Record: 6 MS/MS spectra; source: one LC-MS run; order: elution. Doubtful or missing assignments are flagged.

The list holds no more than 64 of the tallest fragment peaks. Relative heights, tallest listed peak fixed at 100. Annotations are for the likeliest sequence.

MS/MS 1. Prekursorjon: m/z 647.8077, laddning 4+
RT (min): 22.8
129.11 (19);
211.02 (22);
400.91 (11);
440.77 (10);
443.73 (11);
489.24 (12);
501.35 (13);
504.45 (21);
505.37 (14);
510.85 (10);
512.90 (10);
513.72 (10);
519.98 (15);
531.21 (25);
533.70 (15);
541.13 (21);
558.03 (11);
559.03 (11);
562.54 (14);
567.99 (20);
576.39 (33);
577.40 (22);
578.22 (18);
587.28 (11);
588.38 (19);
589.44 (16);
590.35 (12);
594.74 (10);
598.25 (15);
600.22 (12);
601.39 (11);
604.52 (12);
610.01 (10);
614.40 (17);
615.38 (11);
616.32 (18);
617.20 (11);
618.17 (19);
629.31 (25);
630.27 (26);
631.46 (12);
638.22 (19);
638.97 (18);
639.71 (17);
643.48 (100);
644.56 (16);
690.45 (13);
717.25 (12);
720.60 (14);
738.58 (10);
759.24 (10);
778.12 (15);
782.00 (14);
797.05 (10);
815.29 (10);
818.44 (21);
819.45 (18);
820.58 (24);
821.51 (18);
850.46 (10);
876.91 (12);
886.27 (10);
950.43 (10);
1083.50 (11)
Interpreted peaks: y4 at 489.24; y5 at 576.39; y7 at 818.44; y13²⁺ at 738.58; y14²⁺ at 782.00; y15²⁺ at 850.46; b16²⁺ at 886.27; b17²⁺ at 950.43; b5-H2O at 541.13; b6-NH3 at 629.31; p-H2O⁴⁺ at 643.48
Sequences that fit:
* KAN[Deamidated]DESNEHSDVIDSQELSKVSR (prob. 0.50)
* KANDESN[Deamidated]EHSDVIDSQELSKVSR (prob. 0.35)
Precursor neutral mass: 2587.202 Da

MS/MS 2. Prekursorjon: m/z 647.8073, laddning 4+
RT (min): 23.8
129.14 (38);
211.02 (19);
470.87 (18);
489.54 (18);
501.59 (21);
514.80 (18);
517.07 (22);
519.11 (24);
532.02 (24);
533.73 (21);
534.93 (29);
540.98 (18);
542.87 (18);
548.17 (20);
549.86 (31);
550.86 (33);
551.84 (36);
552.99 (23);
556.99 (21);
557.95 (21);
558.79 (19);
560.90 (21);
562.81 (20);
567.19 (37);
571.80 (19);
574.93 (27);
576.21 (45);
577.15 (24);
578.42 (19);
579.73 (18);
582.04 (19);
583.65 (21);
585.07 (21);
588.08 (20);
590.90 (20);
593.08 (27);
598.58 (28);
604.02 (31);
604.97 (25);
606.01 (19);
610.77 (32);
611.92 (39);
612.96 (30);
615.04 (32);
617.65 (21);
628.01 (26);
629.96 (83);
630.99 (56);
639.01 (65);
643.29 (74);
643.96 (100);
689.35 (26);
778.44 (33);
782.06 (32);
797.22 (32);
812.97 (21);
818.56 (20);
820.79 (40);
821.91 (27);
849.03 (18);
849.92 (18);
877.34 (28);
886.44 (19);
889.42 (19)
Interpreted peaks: y5 at 576.21; y6 at 689.35; y7 at 818.56; y10²⁺ at 574.93; y14²⁺ at 782.06; y21³⁺ at 797.22; y22³⁺ at 820.79; b8 at 889.42; b11²⁺ at 615.04; b14²⁺ at 778.44; b15-H2O²⁺ at 812.97; p-H2O⁴⁺ at 643.29
Sequences that fit:
* KANDESN[Deamidated]EHSDVIDSQELSKVSR (prob. 0.45)
* KAN[Deamidated]DESNEHSDVIDSQELSKVSR (prob. 0.45)
Precursor neutral mass: 2587.200 Da

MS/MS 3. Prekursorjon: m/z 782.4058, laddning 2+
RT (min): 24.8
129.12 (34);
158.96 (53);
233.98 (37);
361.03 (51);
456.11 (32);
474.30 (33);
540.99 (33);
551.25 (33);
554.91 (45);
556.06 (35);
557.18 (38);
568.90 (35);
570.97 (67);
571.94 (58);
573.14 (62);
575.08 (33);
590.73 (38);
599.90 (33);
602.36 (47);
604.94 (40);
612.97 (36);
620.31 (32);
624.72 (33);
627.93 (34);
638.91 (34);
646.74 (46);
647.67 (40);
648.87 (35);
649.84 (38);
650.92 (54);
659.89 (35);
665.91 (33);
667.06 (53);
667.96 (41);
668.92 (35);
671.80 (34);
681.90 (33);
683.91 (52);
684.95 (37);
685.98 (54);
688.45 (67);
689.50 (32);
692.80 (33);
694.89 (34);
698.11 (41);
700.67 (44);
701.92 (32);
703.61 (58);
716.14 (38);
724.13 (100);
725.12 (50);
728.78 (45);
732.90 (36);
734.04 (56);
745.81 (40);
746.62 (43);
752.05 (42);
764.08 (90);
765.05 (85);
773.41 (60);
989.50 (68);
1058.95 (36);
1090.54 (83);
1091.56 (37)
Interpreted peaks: y6 at 688.45; y8 at 989.50; y9 at 1090.54; y10²⁺ at 602.36; y11²⁺ at 659.89; b4 at 361.03; b5 at 474.30; b5-H2O at 456.11; b6-H2O at 557.18; p-H2O²⁺ at 773.41; y6 13C at 689.50; y9 13C at 1091.56
Sequences that fit:
* SASDLTWDN[Deamidated]LKGKK (prob. 0.95)
Precursor error: +1.9 ppm
Explained intensity: 20%
Cleavages seen: 5 of 13
Precursor neutral mass: 1562.797 Da

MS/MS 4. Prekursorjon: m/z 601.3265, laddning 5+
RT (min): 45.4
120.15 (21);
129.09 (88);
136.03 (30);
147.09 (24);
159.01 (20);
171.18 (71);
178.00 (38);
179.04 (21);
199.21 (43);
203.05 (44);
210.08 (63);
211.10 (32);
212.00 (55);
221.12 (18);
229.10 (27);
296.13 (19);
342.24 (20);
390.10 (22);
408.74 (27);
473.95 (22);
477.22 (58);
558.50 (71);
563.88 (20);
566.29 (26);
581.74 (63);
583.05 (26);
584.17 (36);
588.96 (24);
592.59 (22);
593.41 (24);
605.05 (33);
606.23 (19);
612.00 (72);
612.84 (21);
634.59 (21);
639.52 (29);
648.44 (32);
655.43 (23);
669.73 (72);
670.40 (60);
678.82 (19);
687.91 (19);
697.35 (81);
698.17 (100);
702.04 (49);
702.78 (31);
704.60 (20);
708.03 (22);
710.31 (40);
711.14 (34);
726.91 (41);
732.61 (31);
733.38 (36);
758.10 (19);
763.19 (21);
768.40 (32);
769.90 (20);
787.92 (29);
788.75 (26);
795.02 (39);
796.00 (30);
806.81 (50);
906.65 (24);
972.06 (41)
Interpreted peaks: y5 at 477.22; y7 at 768.40; y11²⁺ at 612.00; y13²⁺ at 704.60; y14²⁺ at 733.38; y15²⁺ at 806.81; y17²⁺ at 906.65; y18²⁺ at 972.06; y18³⁺ at 648.44; y22³⁺ at 787.92; b2 at 199.21; b9²⁺ at 473.95; b12²⁺ at 639.52; b14²⁺ at 769.90; b20³⁺ at 708.03; a2 at 171.18; y17³⁺ or y6 at 605.05; F immonium at 120.15; Y immonium at 136.03
Sequences that fit:
* VVQGKEPAHLMSLFGGKPMIIYKGGTSR via the M+1 peak (prob. 0.50)
* VVQ[Deamidated]GKEPAHLMSLFGGKPMIIYKGGTSR (prob. 0.25)
Precursor neutral mass: 3001.596 Da (M+1 peak)

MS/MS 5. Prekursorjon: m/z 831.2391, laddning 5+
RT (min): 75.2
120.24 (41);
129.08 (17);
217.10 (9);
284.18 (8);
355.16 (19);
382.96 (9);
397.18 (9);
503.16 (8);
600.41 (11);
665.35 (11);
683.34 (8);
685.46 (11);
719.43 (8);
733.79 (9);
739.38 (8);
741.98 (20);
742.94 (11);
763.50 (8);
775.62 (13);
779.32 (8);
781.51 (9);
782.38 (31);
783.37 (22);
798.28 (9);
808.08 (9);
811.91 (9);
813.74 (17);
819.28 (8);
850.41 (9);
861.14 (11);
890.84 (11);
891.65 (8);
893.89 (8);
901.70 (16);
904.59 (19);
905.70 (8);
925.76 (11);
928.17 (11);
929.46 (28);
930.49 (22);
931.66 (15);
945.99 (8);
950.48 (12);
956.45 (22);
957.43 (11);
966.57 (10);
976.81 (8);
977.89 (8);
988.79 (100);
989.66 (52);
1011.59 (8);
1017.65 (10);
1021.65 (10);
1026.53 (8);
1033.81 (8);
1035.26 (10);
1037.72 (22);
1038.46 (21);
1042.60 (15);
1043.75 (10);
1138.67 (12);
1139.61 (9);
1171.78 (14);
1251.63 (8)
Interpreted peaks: y4 at 503.16; y5 at 600.41; y6 at 763.50; y9 at 1138.67; y10 at 1251.63; y19²⁺ at 1035.26; y22³⁺ at 813.74; y26³⁺ at 956.45; y27³⁺ at 988.79; b7 at 683.34; b8 at 782.38; b9 at 929.46; b7-H2O at 665.35; b19-H2O²⁺ at 1033.81; a1 or y1-H2O at 129.08; y28³⁺ or b30-H2O³⁺ at 1037.72; b10 or b19²⁺ at 1042.60; F immonium at 120.24; y9 13C at 1139.61
Sequences that fit:
* RTVAAPSVFIFPPSDEQLKSGTASVVCLLNNFYPREAK (prob. 0.90)
Precursor error: +1.9 ppm
Explained intensity: 42%
Cleavages seen: 12 of 37
Precursor neutral mass: 4151.159 Da

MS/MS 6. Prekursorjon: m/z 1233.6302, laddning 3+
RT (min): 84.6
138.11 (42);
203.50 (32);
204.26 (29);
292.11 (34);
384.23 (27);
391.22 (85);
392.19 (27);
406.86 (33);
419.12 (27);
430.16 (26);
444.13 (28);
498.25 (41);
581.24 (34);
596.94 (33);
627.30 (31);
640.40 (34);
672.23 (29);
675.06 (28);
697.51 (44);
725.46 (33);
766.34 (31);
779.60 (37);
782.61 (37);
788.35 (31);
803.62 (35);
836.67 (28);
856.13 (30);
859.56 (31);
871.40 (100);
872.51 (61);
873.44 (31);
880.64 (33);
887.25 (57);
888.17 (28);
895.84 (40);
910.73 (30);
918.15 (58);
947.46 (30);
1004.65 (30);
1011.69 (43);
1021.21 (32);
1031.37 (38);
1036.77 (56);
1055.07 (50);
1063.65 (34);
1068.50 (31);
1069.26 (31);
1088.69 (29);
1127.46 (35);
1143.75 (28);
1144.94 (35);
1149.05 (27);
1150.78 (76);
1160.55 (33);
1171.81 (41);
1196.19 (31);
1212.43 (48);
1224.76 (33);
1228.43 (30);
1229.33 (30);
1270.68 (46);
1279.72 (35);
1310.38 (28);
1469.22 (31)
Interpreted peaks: y4 at 498.25; y5 at 627.30; y7 at 871.40; y8 at 1031.37; b3 at 391.22; b12²⁺ at 697.51; b14²⁺ at 803.62; b16²⁺ at 895.84; b18²⁺ at 1004.65; b19²⁺ at 1068.50; b22²⁺ at 1270.68; b6-H2O at 672.23; b3 13C at 392.19; y7 13C at 872.51
Sequences that fit:
* FKDLGEEN[Deamidated]FKALVLIAFAQYLQQC[Carbamidomethyl]PFEDHVK (prob. 0.30)
* FKDLGEENFKALVLIAFAQYLQQC[Carbamidomethyl]PFEDHVK via the M+1 peak (prob. 0.15)
* FKDLGEENFKALVLIAFAQ[Deamidated]YLQQC[Carbamidomethyl]PFEDHVK (prob. 0.05)
Precursor neutral mass: 3697.869 Da

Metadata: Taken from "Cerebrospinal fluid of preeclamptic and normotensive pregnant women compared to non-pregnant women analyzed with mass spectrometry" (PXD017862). The origin of the sample is Homo sapiens. Recorded for this sample: material: cerebrospinal fluid. Enzyme: trypsin. Acquisition details: instrument Orbitrap Fusion Lumos, fragmentation HCD. MS2 resolution: low (0.5 m/z tolerance).